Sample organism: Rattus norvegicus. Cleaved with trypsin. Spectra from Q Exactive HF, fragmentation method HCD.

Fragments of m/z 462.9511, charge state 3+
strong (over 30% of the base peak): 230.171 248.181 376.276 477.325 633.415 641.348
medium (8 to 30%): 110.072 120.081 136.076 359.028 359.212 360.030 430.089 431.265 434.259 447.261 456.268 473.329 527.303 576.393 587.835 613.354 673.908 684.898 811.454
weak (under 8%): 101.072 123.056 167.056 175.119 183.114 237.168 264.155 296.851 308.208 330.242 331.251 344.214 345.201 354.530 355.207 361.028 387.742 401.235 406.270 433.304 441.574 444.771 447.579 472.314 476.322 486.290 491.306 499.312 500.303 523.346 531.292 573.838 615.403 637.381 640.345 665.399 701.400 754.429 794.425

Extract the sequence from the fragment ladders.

Precursor record: m/z 462.9511 | charge 3+ | neutral mass 1385.831 Da.

Start at 19.018 (water plus a proton) and follow the y series from the C-terminus:
y1 376.276: +357.258 = K(+229.16)
y2 477.325: +101.049 = T
y3 576.393: +99.068 = V
y4 633.415: +57.022 = G
What is left from the last y ion to MH+: 753.42 = an unassigned stretch

For the b series, read from the N-terminus and start from a proton (1.007):
b1 359.212: +358.205 = E with the terminal +229.16
b2 456.268: +97.056 = P
b3 527.303: +71.035 = A
b4 641.348: +114.045 = N
b5 754.429: +113.081 = L/I
b6 811.454: +57.025 = G
The whole peptide (MH+ - H2O) lies 557.37 above the last b ion, matching an unassigned stretch

The match is the peptide [TMT6plex]-EPANIGVTK[TMT6plex]. Its calculated mass is 1385.828 Da. Caveat: nothing in these steps tells L from I.

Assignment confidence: secure, 99%
Fragment annotation:
mz,ion
230.171,whole tag
308.208,y4-H2O++
359.212,b1
376.276,y1
456.268,b2
477.325,y2
499.312,a3
527.303,b3
576.393,y3
613.354,a4
615.403,y4-H2O
633.415,y4
641.348,b4
754.429,b5
794.425,b6-NH3
811.454,b6